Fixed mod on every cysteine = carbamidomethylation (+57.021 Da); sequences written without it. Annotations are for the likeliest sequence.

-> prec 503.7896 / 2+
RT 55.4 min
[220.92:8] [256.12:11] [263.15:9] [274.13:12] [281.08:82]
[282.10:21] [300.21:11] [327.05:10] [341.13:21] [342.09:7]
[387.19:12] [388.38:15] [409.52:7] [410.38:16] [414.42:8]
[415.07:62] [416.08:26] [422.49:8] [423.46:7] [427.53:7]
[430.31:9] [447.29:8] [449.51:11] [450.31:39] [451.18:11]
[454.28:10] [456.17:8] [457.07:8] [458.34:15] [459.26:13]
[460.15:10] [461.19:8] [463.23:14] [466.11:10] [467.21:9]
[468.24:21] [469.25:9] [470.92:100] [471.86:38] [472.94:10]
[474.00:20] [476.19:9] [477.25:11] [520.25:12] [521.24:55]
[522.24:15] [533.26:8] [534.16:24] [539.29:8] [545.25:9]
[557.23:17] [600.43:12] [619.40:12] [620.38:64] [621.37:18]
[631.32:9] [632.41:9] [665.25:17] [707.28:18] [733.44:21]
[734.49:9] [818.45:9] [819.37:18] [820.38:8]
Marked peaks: y4 at 450.31, y5 at 521.24, y6 at 620.38, y7 at 733.44, b3 at 274.13, b4 at 387.19, b6 at 557.23, y2-NH3 at 263.15, b3-H2O at 256.12, b5-H2O at 468.24, b6-H2O at 539.29, y4 iso1 at 451.18, b5-H2O iso1 at 469.25, y5 iso1 at 522.24, y6 iso1 at 621.37, y7 iso1 at 734.49
Peptide candidates:
1) GSEIVAGLEK[Label:2H(4)]: more likely than not
Observed mass: 1005.565 Da

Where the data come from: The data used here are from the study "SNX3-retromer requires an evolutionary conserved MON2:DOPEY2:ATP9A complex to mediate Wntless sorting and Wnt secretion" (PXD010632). The sample is from Homo sapiens. Conditions of this sample: strain: RPE-1; material: cell lysate; extract: GFP nanotrap immunoprecipitation; silac channels: GFP (light), GFP-SNX3 (medium), GFP-SNX12 (heavy). For digestion, trypsin was used. Measured on LTQ Orbitrap Velos (CID). Expect fragment mass errors of up to 0.5 m/z.